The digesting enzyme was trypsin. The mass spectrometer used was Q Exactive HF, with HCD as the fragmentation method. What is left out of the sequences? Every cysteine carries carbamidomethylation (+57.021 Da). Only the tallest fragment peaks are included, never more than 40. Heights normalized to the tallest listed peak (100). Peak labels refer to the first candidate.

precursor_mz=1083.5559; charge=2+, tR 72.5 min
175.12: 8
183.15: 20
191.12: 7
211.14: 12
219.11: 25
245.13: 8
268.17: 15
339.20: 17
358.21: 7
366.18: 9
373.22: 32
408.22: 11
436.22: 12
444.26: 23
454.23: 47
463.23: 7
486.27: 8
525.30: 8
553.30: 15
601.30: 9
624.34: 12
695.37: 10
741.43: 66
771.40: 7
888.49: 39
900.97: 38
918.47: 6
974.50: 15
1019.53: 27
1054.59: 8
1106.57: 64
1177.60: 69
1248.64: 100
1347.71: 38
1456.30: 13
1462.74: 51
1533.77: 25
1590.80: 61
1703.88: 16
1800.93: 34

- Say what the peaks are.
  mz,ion
175.12,y1+
373.22,y3+
444.26,y4+
741.43,y7+
888.49,y8+
1019.53,y9+
1106.57,y10+
1177.60,y11+
1248.64,y12+
1347.71,y13+
1462.74,y14+
1533.77,y15+
1590.80,y16+
1703.88,y17+
1800.93,y18+
900.97,y18++
974.50,y19++
219.11,b2+
366.18,b3+
463.23,b4+
918.47,b9+
191.12,a2+
183.15,internal-PL-CO
211.14,internal-PL
245.13,internal-FP
268.17,internal-PLG
339.20,internal-PLGA
358.21,internal-FPL
454.23,internal-PLGAD
553.30,internal-PLGADV

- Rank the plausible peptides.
  1. FAFPLGADVAASMFPSLAPTR, 0.99